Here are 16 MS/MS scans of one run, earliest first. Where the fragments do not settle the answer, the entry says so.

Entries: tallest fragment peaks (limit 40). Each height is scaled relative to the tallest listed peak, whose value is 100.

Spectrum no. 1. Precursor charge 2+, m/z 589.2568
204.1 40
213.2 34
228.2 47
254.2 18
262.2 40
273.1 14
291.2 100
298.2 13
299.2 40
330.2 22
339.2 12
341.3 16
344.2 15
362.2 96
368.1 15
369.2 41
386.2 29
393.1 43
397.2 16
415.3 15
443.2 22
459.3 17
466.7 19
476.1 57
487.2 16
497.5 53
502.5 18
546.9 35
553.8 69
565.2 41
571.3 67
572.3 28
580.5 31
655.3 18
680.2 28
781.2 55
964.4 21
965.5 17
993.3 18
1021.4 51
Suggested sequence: ALT[Dehydrated]ETDGDMDK (0.55); or ALTE[Dehydrated]TDGDMDK (0.25); or ALTET[Dehydrated]DGDMDK (0.10)
The site of the modification is ambiguous.
Taxon: Bacillus subtilis
Fragment matches, taking the likeliest candidate: 553.8 (y10++); 781.2 (y7); 393.1 (y3); 565.2 (y5); 369.2 (a4); 262.2 (y2); 580.5 (precursor-H2O++); 680.2 (y6); 993.3 (y9); 397.2 (b4)

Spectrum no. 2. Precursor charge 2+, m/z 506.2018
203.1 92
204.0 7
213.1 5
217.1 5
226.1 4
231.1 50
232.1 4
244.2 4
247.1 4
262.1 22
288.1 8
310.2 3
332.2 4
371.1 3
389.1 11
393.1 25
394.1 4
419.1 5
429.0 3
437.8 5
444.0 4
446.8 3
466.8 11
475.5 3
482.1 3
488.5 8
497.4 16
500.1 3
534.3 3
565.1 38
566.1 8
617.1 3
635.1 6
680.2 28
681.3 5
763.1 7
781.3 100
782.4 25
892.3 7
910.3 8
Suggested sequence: TETDGDMDK (0.99)
Mods: none; Chemical formula: C38H62N10O20S; Calculated mass: 1010.3863 Da; Taxon: Bacillus subtilis
Fragment matches: 781.3 (y7); 203.1 (a2); 231.1 (b2); 565.1 (y5); 680.2 (y6); 393.1 (y3); 782.4 (y7 isotope); 262.1 (y2); 497.4 (precursor-H2O++); 566.1 (y5 isotope); 910.3 (y8); 892.3 (y8-H2O); 763.1 (y7-H2O); 213.1 (b2-H2O); 419.1 (a4); 681.3 (y6 isotope); 394.1 (y3 isotope)

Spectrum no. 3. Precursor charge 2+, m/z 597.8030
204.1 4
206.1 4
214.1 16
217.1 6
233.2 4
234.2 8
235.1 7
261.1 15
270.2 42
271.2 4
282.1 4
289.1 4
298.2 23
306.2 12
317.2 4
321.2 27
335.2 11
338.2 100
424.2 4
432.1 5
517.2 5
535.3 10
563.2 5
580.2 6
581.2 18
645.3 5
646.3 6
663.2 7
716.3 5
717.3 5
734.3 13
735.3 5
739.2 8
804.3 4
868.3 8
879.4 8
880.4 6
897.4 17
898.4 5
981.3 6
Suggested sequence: DT[Dehydrated]VYAQSLTSK (0.50); or D[Dehydrated]TVYAQSLTSK (0.35)
The site of the modification is ambiguous.
Taxon: Bacillus subtilis
Fragment matches, taking the likeliest candidate: 270.2 (a3); 298.2 (b3); 897.4 (y8); 734.3 (y7); 335.2 (y3); 535.3 (y5); 234.2 (y2); 879.4 (y8-H2O); 663.2 (y6); 217.1 (y2-NH3); 646.3 (y6-NH3); 898.4 (y8 isotope); 717.3 (y7-NH3); 517.2 (y5-H2O); 716.3 (y7-H2O); 735.3 (y7 isotope); 645.3 (y6-H2O); 317.2 (y3-H2O)

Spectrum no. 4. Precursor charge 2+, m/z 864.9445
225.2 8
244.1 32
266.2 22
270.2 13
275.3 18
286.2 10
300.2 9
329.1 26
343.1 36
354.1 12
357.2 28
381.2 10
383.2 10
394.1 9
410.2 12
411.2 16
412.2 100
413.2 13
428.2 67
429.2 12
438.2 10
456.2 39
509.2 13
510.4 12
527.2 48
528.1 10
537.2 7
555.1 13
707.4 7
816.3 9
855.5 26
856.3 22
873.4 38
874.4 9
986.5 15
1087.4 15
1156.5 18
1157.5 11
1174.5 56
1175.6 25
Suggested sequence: VGEGIVSTIGSSDN[Deamidated]HKK (0.98)
Mods: deamidation on N14; Chemical formula: C72H121N21O28; Calculated mass: 1727.8690 Da; Taxon: Bacillus subtilis
Fragment matches: 412.2 (y3); 428.2 (a5 or y8-H2O++); 1174.5 (y11); 527.2 (y4); 456.2 (b5); 873.4 (y8); 343.1 (b4); 1175.6 (y11 isotope); 1156.5 (y11-H2O); 275.3 (y2); 1087.4 (y10); 986.5 (y9); 555.1 (b6); 413.2 (y3 isotope); 509.2 (y4-H2O); 438.2 (b5-H2O); 528.1 (y4 isotope); 874.4 (y8 isotope); 816.3 (y7); 537.2 (b6-H2O)

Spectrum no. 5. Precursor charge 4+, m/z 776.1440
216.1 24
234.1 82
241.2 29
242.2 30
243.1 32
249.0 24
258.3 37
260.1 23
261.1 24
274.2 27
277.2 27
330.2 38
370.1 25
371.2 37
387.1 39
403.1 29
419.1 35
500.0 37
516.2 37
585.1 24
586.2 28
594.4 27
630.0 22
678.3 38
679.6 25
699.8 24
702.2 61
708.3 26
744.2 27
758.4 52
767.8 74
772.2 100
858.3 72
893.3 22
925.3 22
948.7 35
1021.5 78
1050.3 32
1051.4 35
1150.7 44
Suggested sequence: QMQEELKKGDSVVTIGGLHGTVDSIDESK with an M+1 precursor (0.90)
Mods: none; Chemical formula: C130H218N36O49S; Calculated mass: 3099.5394 Da; Taxon: Bacillus subtilis
Fragment matches: 234.1 (y2); 678.3 (y6); 948.7 (b18-H2O++ or y19-H2O++); 1050.3 (y10); 594.4 (b10++ or y11++); 708.3 (y14++); 679.6 (y13++); 370.1 (b3-H2O); 216.1 (y2-H2O); 260.1 (b2)

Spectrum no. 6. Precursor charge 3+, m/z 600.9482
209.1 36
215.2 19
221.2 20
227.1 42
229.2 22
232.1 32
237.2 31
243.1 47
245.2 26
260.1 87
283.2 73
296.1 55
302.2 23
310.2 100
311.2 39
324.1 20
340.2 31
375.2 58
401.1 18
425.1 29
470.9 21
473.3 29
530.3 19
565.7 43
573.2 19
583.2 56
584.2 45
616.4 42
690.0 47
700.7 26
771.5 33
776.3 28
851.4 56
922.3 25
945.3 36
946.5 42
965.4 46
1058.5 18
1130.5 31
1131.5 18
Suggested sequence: VC[Carbamidomethyl]YFTSN[Ammonia-loss]GITHIDYK (0.75)
Fragment matches: 310.2 (y2); 260.1 (b2); 851.4 (y14++); 690.0 (y12++); 565.7 (y10++); 616.4 (y11++); 946.5 (y8); 771.5 (y13++); 232.1 (a2); 1130.5 (y10); 425.1 (y3); 776.3 (y6); 1131.5 (y10 isotope)

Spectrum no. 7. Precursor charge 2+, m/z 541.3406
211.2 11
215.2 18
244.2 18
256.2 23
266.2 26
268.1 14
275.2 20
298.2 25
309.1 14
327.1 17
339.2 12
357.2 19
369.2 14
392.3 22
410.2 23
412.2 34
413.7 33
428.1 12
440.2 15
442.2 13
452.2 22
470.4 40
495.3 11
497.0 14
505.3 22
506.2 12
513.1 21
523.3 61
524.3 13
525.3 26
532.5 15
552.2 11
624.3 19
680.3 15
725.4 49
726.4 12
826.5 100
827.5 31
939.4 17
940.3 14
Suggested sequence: AAITTVLHKK (0.99)
Mods: none; Chemical formula: C49H88N14O13; Calculated mass: 1080.6655 Da; Taxon: Bacillus subtilis
Fragment matches: 826.5 (y7); 725.4 (y6); 470.4 (y8++); 412.2 (y3); 413.7 (y7++); 827.5 (y7 isotope); 525.3 (y4); 256.2 (b3); 275.2 (y2); 357.2 (b4); 624.3 (y5); 532.5 (precursor-H2O++); 440.2 (b5-H2O); 726.4 (y6 isotope); 339.2 (b4-H2O)

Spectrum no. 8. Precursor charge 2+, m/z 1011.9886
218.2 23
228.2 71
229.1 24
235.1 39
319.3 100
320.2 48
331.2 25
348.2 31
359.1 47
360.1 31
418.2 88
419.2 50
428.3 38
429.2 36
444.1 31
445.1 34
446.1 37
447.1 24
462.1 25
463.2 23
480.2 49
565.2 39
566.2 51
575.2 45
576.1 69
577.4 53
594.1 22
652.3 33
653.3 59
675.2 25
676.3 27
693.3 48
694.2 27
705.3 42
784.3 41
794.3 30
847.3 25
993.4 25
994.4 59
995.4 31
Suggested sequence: DTGGSQFFIVHEPQPHLN (0.90)
Mods: none; Chemical formula: C91H131N25O28; Calculated mass: 2021.9595 Da; Taxon: Bacillus subtilis
Fragment matches: 418.2 (b5); 228.2 (y2-H2O); 480.2 (y4); 693.3 (b7); 705.3 (y6); 676.3 (b7-NH3); 694.2 (b7 isotope); 847.3 (y14++); 675.2 (b7-H2O); 462.1 (y4-H2O); 331.2 (b4)

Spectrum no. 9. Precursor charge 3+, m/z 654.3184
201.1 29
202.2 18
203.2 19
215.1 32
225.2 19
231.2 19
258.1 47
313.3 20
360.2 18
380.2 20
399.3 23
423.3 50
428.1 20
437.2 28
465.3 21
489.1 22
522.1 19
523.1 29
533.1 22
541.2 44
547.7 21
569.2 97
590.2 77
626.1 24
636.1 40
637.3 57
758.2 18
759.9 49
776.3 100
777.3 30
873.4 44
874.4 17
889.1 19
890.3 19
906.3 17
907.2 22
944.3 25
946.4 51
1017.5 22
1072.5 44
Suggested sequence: AN[Deamidated]HSEYGLAAGLWTENVK (0.90)
Mods: deamidation on N2; Chemical formula: C87H129N23O29; Calculated mass: 1959.9327 Da; Taxon: Bacillus subtilis
Fragment matches: 776.3 (y6); 590.2 (y5); 946.4 (y8); 873.4 (b8); 1072.5 (b11); 777.3 (y6 isotope); 523.1 (b5-NH3); 437.2 (b8++); 944.3 (b9); 1017.5 (y9); 489.1 (y4); 522.1 (b5-H2O); 360.2 (y3); 758.2 (y6-H2O); 874.4 (b8 isotope)

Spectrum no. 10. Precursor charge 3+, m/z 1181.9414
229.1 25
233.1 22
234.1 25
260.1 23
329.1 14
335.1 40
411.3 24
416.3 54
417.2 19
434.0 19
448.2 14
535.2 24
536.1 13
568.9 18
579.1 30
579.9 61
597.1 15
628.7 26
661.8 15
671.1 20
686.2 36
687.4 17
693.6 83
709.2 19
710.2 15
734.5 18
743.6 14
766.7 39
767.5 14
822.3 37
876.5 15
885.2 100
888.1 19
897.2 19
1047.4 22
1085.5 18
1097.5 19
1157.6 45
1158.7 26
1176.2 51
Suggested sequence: C[Carbamidomethyl]VRPPVIYGDVEFIEPMTVKDTVYAQSLTSK with an M+1 precursor (0.99)
Mods: carbamidomethylation on C1; Chemical formula: C159H252N38O49S2; Calculated mass: 3541.7837 Da; Taxon: Bacillus subtilis
Fragment matches: 885.2 (y16++); 693.6 (b12++); 416.3 (b3); 1157.6 (b10); 335.1 (y3); 766.7 (b13++); 822.3 (b7); 579.1 (b10++); 1158.7 (b10 isotope); 628.7 (b11++); 234.1 (y2); 535.2 (y5); 260.1 (b2); 671.1 (y12++ or y18+++); 888.1 (b15++); 709.2 (b6); 897.2 (y8); 1097.5 (y10); 417.2 (b3 isotope); 734.5 (y7); 448.2 (y4)

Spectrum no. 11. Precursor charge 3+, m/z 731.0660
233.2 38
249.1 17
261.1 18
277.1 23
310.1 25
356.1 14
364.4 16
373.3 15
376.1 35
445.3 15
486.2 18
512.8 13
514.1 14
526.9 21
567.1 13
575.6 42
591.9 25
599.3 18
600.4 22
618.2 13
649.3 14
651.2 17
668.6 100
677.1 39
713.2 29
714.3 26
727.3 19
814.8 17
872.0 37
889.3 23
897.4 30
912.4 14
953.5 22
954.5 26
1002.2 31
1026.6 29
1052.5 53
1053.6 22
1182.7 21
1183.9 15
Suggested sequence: unassigned

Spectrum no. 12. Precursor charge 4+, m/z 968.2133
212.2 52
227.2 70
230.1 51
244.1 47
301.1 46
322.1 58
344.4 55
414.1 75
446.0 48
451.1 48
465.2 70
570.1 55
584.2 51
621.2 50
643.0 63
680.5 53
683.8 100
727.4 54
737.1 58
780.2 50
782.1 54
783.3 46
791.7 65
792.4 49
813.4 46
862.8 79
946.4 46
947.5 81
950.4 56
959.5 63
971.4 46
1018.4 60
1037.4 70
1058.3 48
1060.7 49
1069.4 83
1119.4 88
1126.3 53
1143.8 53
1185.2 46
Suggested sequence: GIKDAVSSEMTKWFNTNYHYIVPEYDESIEFR with an M+1 precursor (0.85)
Mods: none; Chemical formula: C176H254N42O55S; Calculated mass: 3867.8090 Da; Taxon: Bacillus subtilis
Fragment matches: 1119.4 (b11); 414.1 (b4); 1037.4 (y16++ or b18++); 1018.4 (b10); 322.1 (y2); 584.2 (b6); 780.2 (y6); 1058.3 (y8); 451.1 (y3)

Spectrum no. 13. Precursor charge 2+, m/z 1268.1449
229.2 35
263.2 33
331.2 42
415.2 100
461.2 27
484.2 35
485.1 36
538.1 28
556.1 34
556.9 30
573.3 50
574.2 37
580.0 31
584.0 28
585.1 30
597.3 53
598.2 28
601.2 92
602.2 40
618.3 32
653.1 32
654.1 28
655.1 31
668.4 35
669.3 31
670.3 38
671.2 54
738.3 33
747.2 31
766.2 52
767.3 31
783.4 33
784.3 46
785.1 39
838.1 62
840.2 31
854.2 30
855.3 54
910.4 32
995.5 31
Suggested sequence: ADNNWSIAPVSGTNLTFESSLLAK (0.90)
Mods: none; Chemical formula: C112H175N29O38; Calculated mass: 2534.2653 Da; Taxon: Bacillus subtilis
Fragment matches: 415.2 (b4); 601.2 (b5); 855.3 (b8-NH3); 671.2 (b6-NH3); 784.3 (b7-NH3 or y15++); 331.2 (y3); 602.2 (b5 isotope); 670.3 (b6-H2O); 783.4 (b7-H2O); 618.3 (y6); 747.2 (y7); 995.5 (y9); 584.0 (b5-NH3)

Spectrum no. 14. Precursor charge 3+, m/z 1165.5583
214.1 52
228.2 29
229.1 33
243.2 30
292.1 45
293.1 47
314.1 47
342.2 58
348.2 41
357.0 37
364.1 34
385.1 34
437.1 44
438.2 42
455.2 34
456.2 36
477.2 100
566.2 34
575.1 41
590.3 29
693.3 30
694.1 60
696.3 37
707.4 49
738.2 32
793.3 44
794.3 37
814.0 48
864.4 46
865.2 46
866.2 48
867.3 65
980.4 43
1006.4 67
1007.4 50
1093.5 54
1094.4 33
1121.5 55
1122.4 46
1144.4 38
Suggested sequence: LAYEIN[Deamidated]DFRDGFYQIVNVQSDAAAVQEFDR (0.10); or LAYEINDFRDGFYQIVN[Deamidated]VQSDAAAVQEFDR (0.10); or LAYEINDFRDGFYQ[Deamidated]IVNVQSDAAAVQEFDR (0.05); or LAYEINDFR[Deamidated]DGFYQIVNVQSDAAAVQEFDR (0.05)
The site of the modification is ambiguous.
Fragment matches, taking the likeliest candidate: 477.2 (b4); 1006.4 (y9); 694.1 (y5); 1121.5 (y10); 1007.4 (y9 isotope); 864.4 (y7); 1122.4 (y10 isotope); 793.3 (y6); 437.1 (y3); 348.2 (b3); 1144.4 (b19++); 566.2 (y4); 590.3 (b5)

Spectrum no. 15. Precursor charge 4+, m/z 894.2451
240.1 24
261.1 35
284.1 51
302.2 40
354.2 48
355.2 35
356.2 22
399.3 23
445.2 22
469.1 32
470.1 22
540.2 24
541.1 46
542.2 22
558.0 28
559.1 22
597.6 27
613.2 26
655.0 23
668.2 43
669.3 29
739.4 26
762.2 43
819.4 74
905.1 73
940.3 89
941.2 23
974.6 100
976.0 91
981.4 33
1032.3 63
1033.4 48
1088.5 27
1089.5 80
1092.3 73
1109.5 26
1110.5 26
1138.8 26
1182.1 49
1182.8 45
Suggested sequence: SVDPAANPYLALSVLLAAGLDGIKN[Deamidated]KLEAPAPIDR (0.95)
Mods: deamidation on N25; Chemical formula: C161H265N41O50; Calculated mass: 3572.9454 Da; Taxon: Bacillus subtilis
Fragment matches: 976.0 (y19++); 940.3 (y18++); 819.4 (y15++); 1032.3 (y20++); 284.1 (b3-H2O); 1182.1 (y23++); 541.1 (b6); 668.2 (y6); 302.2 (b3); 981.4 (y9); 1088.5 (y21++); 739.4 (y7); 1109.5 (y10); 613.2 (y11++); 655.0 (b7); 399.3 (b4); 542.2 (b6 isotope)

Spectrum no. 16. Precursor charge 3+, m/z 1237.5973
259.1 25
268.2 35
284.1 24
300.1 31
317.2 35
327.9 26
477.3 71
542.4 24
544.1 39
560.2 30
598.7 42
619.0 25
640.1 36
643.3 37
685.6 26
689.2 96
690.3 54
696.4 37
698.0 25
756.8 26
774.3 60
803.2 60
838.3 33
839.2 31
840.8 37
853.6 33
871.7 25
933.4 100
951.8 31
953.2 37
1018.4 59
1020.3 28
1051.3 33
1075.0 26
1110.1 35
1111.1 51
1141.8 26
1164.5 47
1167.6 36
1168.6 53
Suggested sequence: VPSTEEMYNIIVDALAVC[Carbamidomethyl]PTDRFWVNPDC[Carbamidomethyl]GLK with an M+1 precursor (0.80)
Fragment matches: 689.2 (y6); 477.3 (y4); 774.3 (b7); 803.2 (y7); 1018.4 (y17++); 690.3 (y6 isotope); 1164.5 (b10); 696.4 (y11++); 643.3 (b6); 1167.6 (y20++); 1110.1 (y19++); 317.2 (y3); 1051.3 (b9); 1075.0 (y18++); 284.1 (b3)

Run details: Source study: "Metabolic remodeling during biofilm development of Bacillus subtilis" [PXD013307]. This one is from Bacillus subtilis subsp. subtilis NCIB 3610 = ATCC 6051 = DSM 10. Sample conditions: strain: NCIB 3610; material: pellicle biofilm cells; time: 32 h. The sample was digested using trypsin. Fragmentation type: HCD. Expect fragment mass errors of up to 0.5 m/z.